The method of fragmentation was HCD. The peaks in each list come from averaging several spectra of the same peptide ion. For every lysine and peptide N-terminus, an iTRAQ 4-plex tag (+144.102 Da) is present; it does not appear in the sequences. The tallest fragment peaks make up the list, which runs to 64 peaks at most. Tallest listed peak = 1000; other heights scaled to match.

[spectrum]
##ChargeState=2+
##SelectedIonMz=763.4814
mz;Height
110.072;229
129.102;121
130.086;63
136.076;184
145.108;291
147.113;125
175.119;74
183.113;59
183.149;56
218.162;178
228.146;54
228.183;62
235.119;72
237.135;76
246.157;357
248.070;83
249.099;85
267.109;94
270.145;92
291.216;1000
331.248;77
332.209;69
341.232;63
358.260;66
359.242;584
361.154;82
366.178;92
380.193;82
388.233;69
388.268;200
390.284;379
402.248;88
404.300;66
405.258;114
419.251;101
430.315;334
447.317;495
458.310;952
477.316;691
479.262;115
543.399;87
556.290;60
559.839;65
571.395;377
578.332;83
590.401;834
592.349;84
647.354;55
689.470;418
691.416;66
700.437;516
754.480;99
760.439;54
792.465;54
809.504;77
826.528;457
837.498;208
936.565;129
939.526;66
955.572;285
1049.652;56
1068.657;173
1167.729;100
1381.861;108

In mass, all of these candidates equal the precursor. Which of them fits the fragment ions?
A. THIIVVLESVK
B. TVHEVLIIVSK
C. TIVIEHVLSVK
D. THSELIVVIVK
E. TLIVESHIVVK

Pick C, TIVIEHVLSVK. The counts of b and y ions that match are 5 for A, 7 for B, 18 for C, 3 for D and 9 for E.

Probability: 0.99
Peak labels: 291.216 [y1], 458.310 [b3], 590.401 [y4], 477.316 [y3], 359.242 [b2], 700.437 [b5], 826.528 [y6], 689.470 [y5], 390.284 [y2], 571.395 [b4], 246.157 [b1], 430.315 [a3], 145.108 [cleaved tag], 955.572 [y7], 110.072 [imm(H)], 837.498 [b6], 218.162 [a1], 1068.657 [y8], 936.565 [b7], 479.262 [VIEH internal], 405.258 [y6-NH3++], 419.251 [b6++], 1167.729 [y9], 754.480 [prec-H2O++], 267.109 [EH internal], 366.178 [EHV internal], 543.399 [a4], 249.099 [EH-H2O internal], 380.193 [IEH internal], 809.504 [y6-NH3], 331.248 [a2], 237.135 [HV internal], 559.839 [b9-H2O++], 341.232 [b2-H2O], 1049.652 [b8]